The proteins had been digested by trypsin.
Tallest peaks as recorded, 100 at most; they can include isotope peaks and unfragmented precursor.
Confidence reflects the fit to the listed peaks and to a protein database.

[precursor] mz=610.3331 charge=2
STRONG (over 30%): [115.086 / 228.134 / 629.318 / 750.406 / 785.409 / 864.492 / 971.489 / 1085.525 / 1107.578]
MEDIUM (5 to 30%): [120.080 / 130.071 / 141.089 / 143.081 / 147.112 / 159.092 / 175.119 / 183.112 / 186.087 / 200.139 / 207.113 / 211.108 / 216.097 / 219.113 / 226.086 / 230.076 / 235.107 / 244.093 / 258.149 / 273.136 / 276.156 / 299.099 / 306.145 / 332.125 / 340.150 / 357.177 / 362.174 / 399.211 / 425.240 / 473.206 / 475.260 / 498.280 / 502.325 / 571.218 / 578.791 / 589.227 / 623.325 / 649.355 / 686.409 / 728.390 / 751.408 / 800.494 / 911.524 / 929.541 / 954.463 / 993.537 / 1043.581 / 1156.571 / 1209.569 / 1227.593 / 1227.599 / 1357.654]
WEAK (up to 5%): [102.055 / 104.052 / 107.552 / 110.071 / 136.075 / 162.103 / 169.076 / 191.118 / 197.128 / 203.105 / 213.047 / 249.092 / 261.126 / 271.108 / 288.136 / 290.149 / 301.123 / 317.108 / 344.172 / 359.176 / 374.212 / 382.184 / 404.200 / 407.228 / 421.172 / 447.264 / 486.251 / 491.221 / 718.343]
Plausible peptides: {"INELTM(+15.99)LIEK": "99%"}
Mods: oxidation on M6
Elemental formula: C53H94N12O18S
Calculated mass: 1218.6530 Da
Mass error: -1.1 ppm
Intensity explained: 20%
Bond coverage: 7 of 9
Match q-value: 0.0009
Neutral mass: 1218.652 Da
Residues whose order the peaks leave open: I1-N2
Annotated peaks:
147.112: y1+
276.156: y2+
502.325: y4+
649.355: y5+
750.406: y6+
228.134: b2+
357.177: b3+
718.343: b6+
686.409: y6-CH4SO+
211.108: b2-NH3+
340.150: b3-NH3+
200.139: a2+
102.055: imm. E
104.052: imm. M
751.408: y6+ isotope